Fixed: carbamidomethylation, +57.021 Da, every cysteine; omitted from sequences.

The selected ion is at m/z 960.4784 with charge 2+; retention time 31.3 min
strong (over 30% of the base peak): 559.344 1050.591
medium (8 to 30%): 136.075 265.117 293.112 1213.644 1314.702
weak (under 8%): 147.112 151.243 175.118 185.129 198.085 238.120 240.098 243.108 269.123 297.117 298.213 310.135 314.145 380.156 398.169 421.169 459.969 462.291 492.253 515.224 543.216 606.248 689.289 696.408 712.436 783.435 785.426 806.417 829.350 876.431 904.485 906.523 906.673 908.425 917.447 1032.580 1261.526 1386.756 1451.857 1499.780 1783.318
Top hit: YEQNATYPGLSHPTTLK
Estimated probability: 99%
Other contenders: none in contention
Mods: none
Theoretical neutral mass: 1918.9425 Da
Precursor mass error: -0.1 ppm
Intensity explained: 66%
Bond coverage: 10 of 16
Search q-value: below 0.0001
From protein: TPR-like protein (PTTT1_LOCUS27119, A0A8J9SXT9)
Protein positions: 11-27
Neutral mass: 1918.942 Da
Ions assigned:
147.112: y1 +K
462.291: y4 +TTL
559.344: y5 +P
696.408: y6 +H
783.435: y7 +S
1050.591: y10 +PGL
1213.644: y11 +Y
1314.702: y12 +T
1499.780: y14 +NA
293.112: b2 +YE
421.169: b3 +Q
606.248: b5 +NA
1032.580: y10-H2O
689.289: b6-H2O
265.117: a2
243.108: internal QN
314.145: internal QNA
492.253: internal PGLSH
136.075: immonium Y

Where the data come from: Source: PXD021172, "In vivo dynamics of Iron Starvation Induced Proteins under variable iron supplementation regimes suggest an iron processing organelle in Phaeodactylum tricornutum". Species: Phaeodactylum tricornutum. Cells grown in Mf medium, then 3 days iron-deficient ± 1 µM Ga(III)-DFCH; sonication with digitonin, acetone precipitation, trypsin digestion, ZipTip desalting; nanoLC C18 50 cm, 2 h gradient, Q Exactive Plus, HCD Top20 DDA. enzyme=trypsin. The instrument used was Q Exactive Plus.